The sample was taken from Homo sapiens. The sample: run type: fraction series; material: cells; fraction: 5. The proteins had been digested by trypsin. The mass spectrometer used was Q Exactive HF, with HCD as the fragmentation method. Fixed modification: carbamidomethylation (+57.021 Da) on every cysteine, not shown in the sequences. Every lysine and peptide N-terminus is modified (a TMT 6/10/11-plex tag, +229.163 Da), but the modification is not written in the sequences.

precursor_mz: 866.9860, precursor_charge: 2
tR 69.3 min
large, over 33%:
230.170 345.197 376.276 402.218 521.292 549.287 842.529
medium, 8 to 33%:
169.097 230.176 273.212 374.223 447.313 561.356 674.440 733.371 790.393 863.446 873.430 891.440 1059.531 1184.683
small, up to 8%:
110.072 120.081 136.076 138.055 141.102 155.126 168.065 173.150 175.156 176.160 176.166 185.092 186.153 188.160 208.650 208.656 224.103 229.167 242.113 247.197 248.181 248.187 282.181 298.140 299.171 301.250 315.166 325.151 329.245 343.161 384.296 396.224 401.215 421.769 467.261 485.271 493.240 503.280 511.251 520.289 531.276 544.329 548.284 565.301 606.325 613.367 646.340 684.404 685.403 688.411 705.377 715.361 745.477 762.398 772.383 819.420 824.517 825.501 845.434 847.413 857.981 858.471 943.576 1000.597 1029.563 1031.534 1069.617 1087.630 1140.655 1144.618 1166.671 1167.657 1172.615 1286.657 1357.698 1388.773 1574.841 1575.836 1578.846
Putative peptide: DGFPSGTPALNAK - 99%
Calculated mass: 1731.9561 Da
Cleavages seen: 12 of 12
Source protein: Serine/threonine-protein kinase PAK 2 (PAK2, Q13177)
Position in protein: 148-160
Matched peaks:
m/z 120.081: imm F
m/z 141.102: internal PA-CO
m/z 169.097: internal PA
m/z 185.092: internal PS
m/z 224.103: internal PSG-H2O
m/z 230.170: intact tag
m/z 242.113: internal PSG
m/z 282.181: internal PAL
m/z 299.171: internal ALN
m/z 343.161: internal PSGT
m/z 345.197: b1
m/z 374.223: a2
m/z 376.276: y1
m/z 396.224: internal PALN
m/z 402.218: b2
m/z 421.769: y6^2+
m/z 447.313: y2
m/z 467.261: internal PALNA
m/z 511.251: internal PSGTPA
m/z 521.292: a3
m/z 531.276: b3-H2O
m/z 549.287: b3
m/z 561.356: y3
m/z 646.340: b4
m/z 674.440: y4
m/z 705.377: a5
m/z 715.361: b5-H2O
m/z 733.371: b5
m/z 745.477: y5
m/z 762.398: a6
m/z 772.383: b6-H2O
m/z 790.393: b6
m/z 825.501: y6-NH3
m/z 842.529: y6
m/z 857.981: precursor-H2O^2+
m/z 858.471: precursor-NH3^2+
m/z 863.446: a7
m/z 873.430: b7-H2O
m/z 891.440: b7
m/z 943.576: y7
m/z 1000.597: y8
m/z 1031.534: a9
m/z 1059.531: b9
m/z 1069.617: y9-H2O
m/z 1087.630: y9
m/z 1144.618: a10
m/z 1166.671: y10-H2O
m/z 1167.657: y10-NH3
m/z 1172.615: b10
m/z 1184.683: y10
m/z 1286.657: b11
m/z 1357.698: b12
m/z 1388.773: y12